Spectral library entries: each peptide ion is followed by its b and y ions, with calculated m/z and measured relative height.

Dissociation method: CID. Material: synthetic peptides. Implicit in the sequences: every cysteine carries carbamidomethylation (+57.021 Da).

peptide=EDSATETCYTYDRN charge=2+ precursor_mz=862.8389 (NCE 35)
289.162; 11 <y2> | 332.109; 4 <b3> | 403.146; 5 <b4> | 404.189; 29 <y3> | 496.201; 1 <y7^2+>
504.194; 7 <b5> | 567.252; 66 <y4> | 611.246; 2 <y9^2+> | 633.236; 17 <b6> | 661.770; 6 <y10^2+>
668.300; 78 <y5> | 697.288; 6 <y11^2+> | 734.284; 10 <b7> | 740.804; 24 <y12^2+> | 796.812; 26 <b13^2+>
798.318; 3 <y13^2+> | 831.363; 55 <y6> | 894.315; 8 <b8> | 991.394; 70 <y7> | 1057.378; 14 <b9>
1092.442; 100 <y8> | 1158.426; 14 <b10> | 1221.484; 46 <y9> | 1321.489; 7 <b11> | 1322.532; 41 <y10>
1393.569; 5 <y11> | 1436.516; 7 <b12> | 1480.601; 1 <y12>

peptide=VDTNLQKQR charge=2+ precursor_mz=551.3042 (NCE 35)
175.119; 6 <y1> | 215.103; 4 <b2> | 280.169; 1 <y4^2+> | 303.178; 8 <y2> | 316.150; 1 <b3>
336.711; 1 <y5^2+> | 393.733; 6 <y6^2+> | 400.219; 1 <b7^2+> | 430.193; 5 <b4> | 431.272; 12 <y3>
444.257; 100 <y7^2+> | 464.248; 1 <b8^2+> | 501.770; 16 <y8^2+> | 543.277; 45 <b5> | 559.331; 10 <y4>
671.336; 2 <b6> | 672.415; 10 <y5> | 786.458; 3 <y6> | 799.431; 1 <b7> | 887.506; 3 <y7>
927.489; 5 <b8> | 1002.533; 1 <y8>

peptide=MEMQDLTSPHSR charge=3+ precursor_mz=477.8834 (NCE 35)
175.119; 1 <y1> | 200.109; 1 <y3^2+> | 248.635; 3 <y4^2+> | 261.090; 18 <b2> | 262.151; 2 <y2>
292.151; 4 <y5^2+> | 342.675; 3 <y6^2+> | 392.131; 4 <b3> | 399.210; 9 <y3> | 399.217; 9 <y7^2+>
456.730; 8 <y8^2+> | 496.263; 7 <y4> | 520.189; 1 <b4> | 520.760; 9 <y9^2+> | 583.295; 6 <y5>
585.750; 1 <b10^2+> | 586.280; 100 <y10^2+> | 629.266; 1 <b11^2+> | 635.216; 5 <b5> | 650.801; 33 <y11^2+>
684.342; 5 <y6> | 748.300; 1 <b6> | 797.426; 1 <y7> | 849.348; 1 <b7> | 912.453; 2 <y8>
1040.512; 1 <y9>

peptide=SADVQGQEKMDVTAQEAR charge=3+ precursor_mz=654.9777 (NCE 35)
188.103; 1 <y3^2+> | 246.156; 11 <y2> | 252.132; 3 <y4^2+> | 274.103; 15 <b3> | 338.175; 12 <y6^2+>
373.172; 17 <b4> | 375.199; 16 <y3> | 445.222; 10 <y8^2+> | 472.228; 17 <b9^2+> | 501.230; 23 <b5>
503.257; 44 <y4> | 510.743; 22 <y9^2+> | 537.748; 25 <b10^2+> | 558.252; 31 <b6> | 574.294; 73 <y5>
595.261; 47 <b11^2+> | 639.311; 89 <y11^2+> | 644.796; 71 <b12^2+> | 675.342; 100 <y6> | 686.310; 31 <b7>
695.319; 44 <b13^2+> | 703.341; 14 <y12^2+> | 730.838; 27 <b14^2+> | 731.851; 72 <y13^2+> | 774.410; 40 <y7>
795.881; 75 <y14^2+> | 815.353; 21 <b8> | 845.415; 44 <y15^2+> | 859.388; 29 <b16^2+> | 889.437; 31 <y8>
894.907; 29 <b17^2+> | 902.928; 50 <y16^2+> | 938.447; 7 <y17^2+> | 943.448; 13 <b9> | 1020.478; 10 <y9>
1074.488; 8 <b10> | 1148.573; 1 <y10> | 1189.515; 5 <b11> | 1288.584; 3 <b12> | 1389.631; 1 <b13>
1460.669; 1 <b14>

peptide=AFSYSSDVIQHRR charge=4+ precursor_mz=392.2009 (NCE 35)
111.078; 1 <y2^3+> | 156.765; 1 <y3^3+> | 166.114; 1 <y2^2+> | 175.119; 1 <y1> | 199.451; 1 <y4^3+>
219.113; 15 <b2> | 237.145; 1 <y5^3+> | 270.168; 7 <y6^3+> | 298.672; 5 <y4^2+> | 306.145; 2 <b3>
308.510; 10 <y7^3+> | 331.220; 1 <y2> | 337.521; 14 <y8^3+> | 355.214; 25 <y5^2+> | 366.532; 4 <y9^3+>
404.749; 26 <y6^2+> | 420.886; 6 <y10^3+> | 449.897; 100 <y11^3+> | 462.262; 31 <y7^2+> | 464.562; 1 <b12^3+>
468.279; 2 <y3> | 469.208; 3 <b4> | 498.920; 13 <y12^3+> | 505.778; 16 <y8^2+> | 549.294; 22 <y9^2+>
556.240; 2 <b5> | 596.338; 1 <y4> | 618.288; 1 <b11^2+> | 630.826; 2 <y10^2+> | 643.272; 1 <b6>
674.342; 1 <y11^2+> | 709.422; 1 <y5> | 747.876; 1 <y12^2+> | 758.299; 3 <b7> | 857.368; 1 <b8>
970.452; 1 <b9>

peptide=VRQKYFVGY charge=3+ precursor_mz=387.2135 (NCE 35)
182.081; 13 <y1> | 239.103; 11 <y2> | 256.177; 1 <b2> | 256.669; 1 <b4^2+> | 338.171; 2 <y3>
338.200; 2 <b5^2+> | 384.235; 1 <b3> | 411.735; 3 <b6^2+> | 452.732; 1 <y7^2+> | 461.269; 43 <b7^2+>
485.239; 1 <y4> | 489.780; 100 <b8^2+> | 512.330; 1 <b4> | 530.782; 1 <y8^2+> | 648.303; 1 <y5>
675.394; 1 <b5> | 776.398; 1 <y6> | 822.462; 1 <b6>

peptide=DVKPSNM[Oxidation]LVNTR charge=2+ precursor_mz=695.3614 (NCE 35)
215.103; 1 <b2> | 276.167; 1 <y2> | 343.198; 2 <b3> | 375.202; 1 <y6^2+> | 390.210; 3 <y3>
394.684; 1 <b7^2+> | 432.224; 1 <y7^2+> | 440.250; 1 <b4> | 451.226; 1 <b8^2+> | 489.278; 2 <y4>
524.266; 25 <y9^2+> | 527.282; 1 <b5> | 557.782; 1 <b10^2+> | 588.314; 47 <y10^2+> | 602.362; 3 <y5>
637.848; 64 <y11^2+> | 641.325; 1 <b6> | 749.397; 1 <y6> | 788.361; 1 <b7> | 863.440; 2 <y7>
901.445; 1 <b8> | 950.472; 3 <y8> | 1000.513; 1 <b9> | 1047.525; 100 <y9> | 1114.556; 1 <b10>
1175.620; 1 <y10> | 1215.604; 1 <b11>

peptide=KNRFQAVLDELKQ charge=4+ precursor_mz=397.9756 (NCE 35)
122.076; 1 <b2^2+> | 138.089; 1 <y2^2+> | 147.076; 9 <y1> | 182.776; 3 <b4^3+> | 194.631; 9 <y3^2+>
200.127; 2 <b3^2+> | 225.463; 4 <b5^3+> | 243.145; 15 <b2> | 249.142; 1 <b6^3+> | 259.153; 9 <y4^2+>
273.661; 2 <b4^2+> | 275.171; 46 <y2> | 282.164; 14 <b7^3+> | 316.666; 22 <y5^2+> | 319.859; 15 <b8^3+>
337.690; 4 <b5^2+> | 358.201; 48 <b9^3+> | 373.208; 11 <y6^2+> | 373.209; 11 <b6^2+> | 388.255; 72 <y3>
399.246; 1 <b3> | 401.216; 1 <b10^3+> | 422.742; 100 <y7^2+> | 422.743; 100 <b7^2+> | 438.910; 3 <b11^3+>
449.586; 3 <y11^3+> | 458.261; 1 <y8^2+> | 479.285; 88 <b8^2+> | 481.609; 13 <b12^3+> | 487.600; 4 <y12^3+>
517.298; 32 <y4> | 536.799; 86 <b9^2+> | 546.315; 2 <b4> | 601.320; 49 <b10^2+> | 632.325; 11 <y5>
657.862; 8 <b11^2+> | 673.875; 1 <y11^2+> | 674.373; 1 <b5> | 721.909; 1 <b12^2+> | 745.409; 1 <y6>
745.410; 1 <b6>

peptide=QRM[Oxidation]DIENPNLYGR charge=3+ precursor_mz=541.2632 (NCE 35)
175.119; 2 <y1> | 198.106; 1 <y3^2+> | 232.140; 9 <y2> | 254.648; 1 <y4^2+> | 274.118; 2 <b4^2+>
285.167; 1 <b2> | 311.669; 1 <y5^2+> | 330.660; 9 <b5^2+> | 360.195; 100 <y6^2+> | 395.182; 59 <b6^2+>
395.204; 59 <y3> | 417.217; 35 <y7^2+> | 432.202; 3 <b3> | 452.203; 32 <b7^2+> | 481.738; 5 <y8^2+>
500.729; 8 <b8^2+> | 508.288; 28 <y4> | 547.229; 5 <b4> | 557.751; 11 <b9^2+> | 614.293; 24 <b10^2+>
622.331; 16 <y5> | 660.313; 12 <b5> | 669.311; 1 <y11^2+> | 695.825; 10 <b11^2+> | 719.383; 74 <y6>
724.335; 1 <b12^2+> | 747.362; 1 <y12^2+> | 789.356; 22 <b6> | 833.426; 16 <y7> | 903.399; 35 <b7>
962.469; 4 <y8> | 1000.452; 1 <b8> | 1075.553; 1 <y9> | 1190.580; 1 <y10>

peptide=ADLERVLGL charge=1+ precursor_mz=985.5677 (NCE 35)
300.155; 1 <b3> | 302.207; 1 <y3> | 401.276; 1 <y4> | 429.198; 1 <b4> | 557.377; 11 <y5>
585.299; 6 <b5> | 684.367; 2 <b6> | 686.420; 6 <y6> | 797.452; 2 <b7> | 799.504; 100 <y7>
854.473; 6 <b8> | 914.531; 1 <y8>

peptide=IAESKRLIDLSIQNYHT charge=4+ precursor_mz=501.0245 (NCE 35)
185.128; 1 <b2> | 229.138; 1 <b6^3+> | 257.124; 3 <y2> | 265.153; 1 <b5^2+> | 267.619; 3 <y4^2+>
304.527; 1 <b8^3+> | 314.171; 2 <b3> | 331.648; 32 <y5^2+> | 342.870; 1 <b9^3+> | 343.203; 1 <b6^2+>
380.564; 2 <b10^3+> | 388.190; 13 <y6^2+> | 401.203; 1 <b4> | 409.575; 8 <b11^3+> | 420.188; 12 <y3>
447.270; 14 <b12^3+> | 456.287; 1 <b8^2+> | 488.248; 3 <y8^2+> | 513.801; 2 <b9^2+> | 534.231; 71 <y4>
534.298; 71 <y13^3+> | 563.309; 1 <y14^3+> | 570.343; 9 <b10^2+> | 582.325; 2 <b15^3+> | 602.304; 1 <y10^2+>
613.859; 96 <b11^2+> | 628.011; 6 <b16^3+> | 630.002; 2 <y16^3+> | 658.846; 1 <y11^2+> | 662.289; 67 <y5>
670.401; 100 <b12^2+> | 685.399; 1 <b6> | 734.430; 15 <b13^2+> | 775.373; 2 <y6> | 791.452; 3 <b14^2+>
798.483; 1 <b7> | 844.460; 1 <y14^2+> | 862.405; 1 <y7> | 872.983; 1 <b15^2+> | 908.981; 1 <y15^2+>
911.567; 1 <b8> | 944.500; 1 <y16^2+> | 1026.594; 1 <b9> | 1226.710; 1 <b11>

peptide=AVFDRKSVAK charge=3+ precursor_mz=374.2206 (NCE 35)
147.113; 1 <y1> | 159.113; 1 <y3^2+> | 171.113; 7 <b2> | 202.629; 1 <y4^2+> | 218.150; 1 <y2>
266.676; 1 <y5^2+> | 295.158; 1 <b5^2+> | 317.218; 1 <y3> | 344.727; 20 <y6^2+> | 359.206; 1 <b6^2+>
402.240; 3 <y7^2+> | 402.722; 2 <b7^2+> | 404.250; 1 <y4> | 433.208; 4 <b4> | 452.256; 1 <b8^2+>
475.775; 100 <y8^2+> | 487.775; 1 <b9^2+> | 525.309; 4 <y9^2+> | 532.345; 1 <y5> | 589.309; 1 <b5>
688.446; 1 <y6> | 717.404; 1 <b6> | 804.436; 1 <b7> | 950.542; 1 <y8>

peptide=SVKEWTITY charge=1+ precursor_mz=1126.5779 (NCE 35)
315.203; 1 <b3> | 396.213; 1 <y3> | 444.245; 13 <b4> | 497.261; 1 <y4> | 630.325; 30 <b5>
683.340; 4 <y5> | 731.372; 26 <b6> | 812.383; 2 <y6> | 844.456; 100 <b7> | 940.477; 18 <y7>
945.504; 61 <b8> | 1039.546; 1 <y8>